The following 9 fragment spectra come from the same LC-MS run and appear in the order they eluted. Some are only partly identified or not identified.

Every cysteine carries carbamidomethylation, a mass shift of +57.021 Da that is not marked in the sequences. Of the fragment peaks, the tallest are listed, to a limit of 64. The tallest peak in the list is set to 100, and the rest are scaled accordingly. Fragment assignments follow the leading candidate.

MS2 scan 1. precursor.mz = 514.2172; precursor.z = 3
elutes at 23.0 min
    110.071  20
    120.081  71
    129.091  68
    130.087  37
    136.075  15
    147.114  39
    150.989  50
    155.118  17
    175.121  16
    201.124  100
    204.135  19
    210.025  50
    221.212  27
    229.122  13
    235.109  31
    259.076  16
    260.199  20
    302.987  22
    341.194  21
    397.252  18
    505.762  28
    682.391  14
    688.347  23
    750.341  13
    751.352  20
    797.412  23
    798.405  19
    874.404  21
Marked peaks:
147.114	y1+ +K
204.135	y2+ +G
341.194	y3+ +H
688.347	y6+ +FEA
874.404	y8+ +AD
130.087	y1-NH3+
110.071	Imm-H
120.081	Imm-F
Top hit: AGDFEM[Oxidation]ADFEAHGK (highly likely)
Share of listed intensity explained: 30%; Precursor neutral mass: 1539.630 Da; Stretches of unproven order: A1-M6, A7-D8, F9-A11

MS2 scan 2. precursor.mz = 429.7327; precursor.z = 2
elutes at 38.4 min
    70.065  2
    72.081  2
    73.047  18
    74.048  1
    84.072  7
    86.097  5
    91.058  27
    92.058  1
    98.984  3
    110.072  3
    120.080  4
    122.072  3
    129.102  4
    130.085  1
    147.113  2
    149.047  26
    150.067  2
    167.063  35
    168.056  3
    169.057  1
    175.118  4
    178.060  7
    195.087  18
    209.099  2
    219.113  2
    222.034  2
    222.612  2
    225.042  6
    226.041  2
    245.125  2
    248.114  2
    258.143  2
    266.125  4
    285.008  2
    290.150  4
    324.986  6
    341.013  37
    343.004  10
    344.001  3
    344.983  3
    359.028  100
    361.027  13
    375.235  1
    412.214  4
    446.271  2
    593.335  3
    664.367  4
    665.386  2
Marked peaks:
175.118	y1+ +R
375.235	y3+ +IS
446.271	y4+ +A
593.335	y5+ +F
664.367	y6+ +A
195.087	b2+ +GH
266.125	b3+ +A
245.125	y2-NH3+
248.114	b3-H2O+
290.150	b6-H2O++
86.097	Imm-L/I
110.072	Imm-H
120.080	Imm-F
Top hit: GHAFAISR (highly likely)
Share of listed intensity explained: 14%; Precursor neutral mass: 857.451 Da; Stretches of unproven order: G1-H2, I6-S7

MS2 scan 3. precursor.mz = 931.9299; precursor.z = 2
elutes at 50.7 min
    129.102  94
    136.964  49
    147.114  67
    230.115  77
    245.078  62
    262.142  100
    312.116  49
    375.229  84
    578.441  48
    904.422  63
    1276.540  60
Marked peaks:
147.114	y1+ +K
262.142	y2+ +D
375.229	y3+ +L
904.422	y8+
230.115	b2+ +TQ
129.102	y1-H2O+
245.078	int. DE
Top hit: TQDELDKEAEEAELDK (highly likely)
Share of listed intensity explained: 73%; Precursor neutral mass: 1861.845 Da; Stretches of unproven order: T1-Q2, D3-E8, A9-E13

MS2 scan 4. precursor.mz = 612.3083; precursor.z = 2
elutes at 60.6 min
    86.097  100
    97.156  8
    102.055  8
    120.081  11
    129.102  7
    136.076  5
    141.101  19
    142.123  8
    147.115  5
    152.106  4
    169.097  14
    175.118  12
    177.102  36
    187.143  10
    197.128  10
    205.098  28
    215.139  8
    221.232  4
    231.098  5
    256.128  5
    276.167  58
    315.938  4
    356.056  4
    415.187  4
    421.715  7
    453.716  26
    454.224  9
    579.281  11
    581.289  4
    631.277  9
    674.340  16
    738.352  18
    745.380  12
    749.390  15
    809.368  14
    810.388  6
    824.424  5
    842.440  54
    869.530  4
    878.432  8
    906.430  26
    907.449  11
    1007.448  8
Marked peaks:
175.118	y1+ +R
276.167	y2+ +T
738.352	y6+
809.368	y7+ +A
906.430	y8+ +P
453.716	y8++
205.098	b2+ +GF
674.340	y6-CH4SO+
745.380	y7-CH4SO+
177.102	a2+
141.101	int. PA-CO
169.097	int. PA
256.128	int. PAS
86.097	Imm-L/I
120.081	Imm-F
Top hit: GFIPASM[Oxidation]LDTR (almost certain)
Share of listed intensity explained: 62%; Precursor neutral mass: 1222.602 Da; Stretches of unproven order: G1-F2, S6-D9

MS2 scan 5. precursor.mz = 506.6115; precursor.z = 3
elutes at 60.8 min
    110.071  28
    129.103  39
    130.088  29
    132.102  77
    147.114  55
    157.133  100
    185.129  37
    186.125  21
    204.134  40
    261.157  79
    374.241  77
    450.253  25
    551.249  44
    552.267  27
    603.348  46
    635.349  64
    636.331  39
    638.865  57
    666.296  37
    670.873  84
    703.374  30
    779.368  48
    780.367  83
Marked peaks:
147.114	y1+ +K
204.134	y2+ +G
261.157	y3+ +G
374.241	y4+ +L
185.129	b2+ +LA
129.103	y1-H2O+
130.088	y1-NH3+
186.125	y2-H2O+
157.133	a2+
Top hit: LAGM[Oxidation]RPIM[Oxidation]LELGGK (highly likely)
Share of listed intensity explained: 41%; Precursor neutral mass: 1516.813 Da; Stretches of unproven order: L1-A2, G3-E10

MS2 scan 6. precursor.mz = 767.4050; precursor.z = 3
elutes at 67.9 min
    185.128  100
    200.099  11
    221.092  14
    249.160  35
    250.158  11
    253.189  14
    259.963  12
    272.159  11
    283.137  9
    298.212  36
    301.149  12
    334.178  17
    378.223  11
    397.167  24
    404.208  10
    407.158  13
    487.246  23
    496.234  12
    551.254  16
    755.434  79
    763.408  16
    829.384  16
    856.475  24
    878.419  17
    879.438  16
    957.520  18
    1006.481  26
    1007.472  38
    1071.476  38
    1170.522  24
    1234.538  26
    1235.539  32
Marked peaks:
755.434	y7+
378.223	y7++
856.475	y8+ +T
957.520	y9+ +T
200.099	b2+ +AQ
301.149	b3+ +T
272.159	y5-H2O++
763.408	y15-NH3++
283.137	b3-H2O+
397.167	int. PPSD
Top hit: AQTATVADGTVTNLTTPPSDVLK (about even)
Precursor neutral mass: 2299.193 Da

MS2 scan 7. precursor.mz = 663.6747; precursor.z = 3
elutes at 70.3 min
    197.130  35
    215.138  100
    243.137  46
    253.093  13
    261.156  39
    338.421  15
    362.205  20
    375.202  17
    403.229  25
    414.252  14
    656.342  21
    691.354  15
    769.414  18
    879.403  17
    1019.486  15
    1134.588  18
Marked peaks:
261.156	y2+ +NK
362.205	y3+ +T
656.342	y5+ +FF
769.414	y6+ +L
1134.588	y9+ +DHL
243.137	b2+ +EL
215.138	a2+
253.093	int. HD
Top hit: ELVSTSTHDHLLFFTNK (highly likely)
Share of listed intensity explained: 64%; Precursor neutral mass: 1988.002 Da; Stretches of unproven order: E1-L2, V3-H8, D9-L11, N16-K17

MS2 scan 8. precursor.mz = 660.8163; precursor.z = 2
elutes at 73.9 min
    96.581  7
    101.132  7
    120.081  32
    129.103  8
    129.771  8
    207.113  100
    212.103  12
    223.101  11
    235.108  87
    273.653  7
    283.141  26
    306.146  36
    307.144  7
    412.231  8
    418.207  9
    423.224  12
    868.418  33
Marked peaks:
423.224	y3+ +FEK
868.418	y7+
235.108	b2+ +SF
306.146	b3+ +A
129.103	y1-H2O+
207.113	a2+
212.103	int. PN
283.141	int. PNA
120.081	Imm-F
Top hit: SFAFPNAYFEK (highly likely)
Share of listed intensity explained: 84%; Precursor neutral mass: 1319.618 Da; Stretches of unproven order: S1-F2, P5-Y8, F9-K11

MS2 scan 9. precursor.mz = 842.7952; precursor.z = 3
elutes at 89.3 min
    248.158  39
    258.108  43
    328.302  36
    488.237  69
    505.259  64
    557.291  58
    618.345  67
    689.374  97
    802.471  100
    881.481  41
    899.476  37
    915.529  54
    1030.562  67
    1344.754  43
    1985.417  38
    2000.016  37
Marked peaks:
248.158	y2+ +TK
505.259	y4+ +QE
618.345	y5+ +I
689.374	y6+ +A
802.471	y7+ +I
915.529	y8+ +I
1030.562	y9+ +D
557.291	b5+
899.476	b8+ +LQT
488.237	y4-NH3+
881.481	b8-H2O+
258.108	int. QE
Top hit: LSQEVLQTLVAENADIIAIQETK (highly likely)
Share of listed intensity explained: 83%; Precursor neutral mass: 2525.364 Da; Stretches of unproven order: L1-V5, L6-T8, L9-A14, Q20-E21, T22-K23

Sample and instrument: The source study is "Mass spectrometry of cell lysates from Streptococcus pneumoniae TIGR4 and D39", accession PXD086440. Species in the dataset: Streptococcus pneumoniae TIGR4 and Streptococcus pneumoniae D39. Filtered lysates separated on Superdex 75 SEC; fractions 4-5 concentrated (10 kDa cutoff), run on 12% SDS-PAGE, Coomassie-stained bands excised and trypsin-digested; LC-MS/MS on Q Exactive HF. The sample: strain: TIGR4; genotype: wild type; material: cell lysate; extract: size-exclusion fractions 4-5, >10 kDa, SDS-PAGE band. enzyme=trypsin. Acquisition instrument: Q Exactive HF.